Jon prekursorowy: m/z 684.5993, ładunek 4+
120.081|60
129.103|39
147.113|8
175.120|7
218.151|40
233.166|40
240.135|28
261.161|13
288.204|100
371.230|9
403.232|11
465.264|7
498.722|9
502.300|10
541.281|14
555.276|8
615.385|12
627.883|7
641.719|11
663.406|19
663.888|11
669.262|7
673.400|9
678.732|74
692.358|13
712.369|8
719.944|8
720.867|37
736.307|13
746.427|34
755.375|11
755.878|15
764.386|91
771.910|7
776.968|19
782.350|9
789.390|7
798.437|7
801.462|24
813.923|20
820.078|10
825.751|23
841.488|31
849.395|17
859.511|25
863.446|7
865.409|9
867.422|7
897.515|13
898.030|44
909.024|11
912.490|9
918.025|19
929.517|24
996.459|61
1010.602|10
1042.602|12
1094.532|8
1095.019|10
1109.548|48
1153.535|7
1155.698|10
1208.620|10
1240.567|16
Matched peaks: imm(F) = 120.081, y1 = 175.120, a2 = 233.166, b2 = 261.161, y2 = 288.204, y3 = 403.232, y4 = 502.300, b9(2+) = 555.276, y5 = 615.385, y12(2+) = 692.358, y13(2+) = 720.867, y6 = 746.427, y14-H2O(2+) = 755.375, b14(2+) = 755.878, y14(2+) = 764.386, y15(2+) = 813.923, y22(3+) = 825.751, y7 = 859.511, y23(3+) = 863.446, b7 = 867.422, b8 = 996.459, b9 = 1109.548, b10 = 1208.620
Peptide matches:
* FLMDRGFELVSGGTDNHLMLVDLR (99%)
Calculated monoisotopic mass: 2734.3571 Da | Backbone bonds with an ion: 16 of 23 | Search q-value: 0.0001 | Protein: Serine hydroxymethyltransferase (glyA, A0A1M6HMU9) | Location: 298-321
Probable co-eluting peptide: EKLENLAVLLQGALRADAK (3+, m/z 684.74): y1 = 147.113, y2 = 218.151, b3 = 371.230, y6 = 673.400, b7 = 798.437, y8 = 801.462, y9 = 929.517, y10 = 1042.602

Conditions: Sample organism: Desulfofundulus sp. TPOSR. Experimental condition: strain: TPOSR (DSM 110707); genome: GCF_011393055.1; material: cells; treatment: lactate (20 mM) as electron donor; time: mid-exponential phase. The sample was digested using trypsin. The instrument in this experiment was Orbitrap Exploris 480; ions were fragmented by HCD.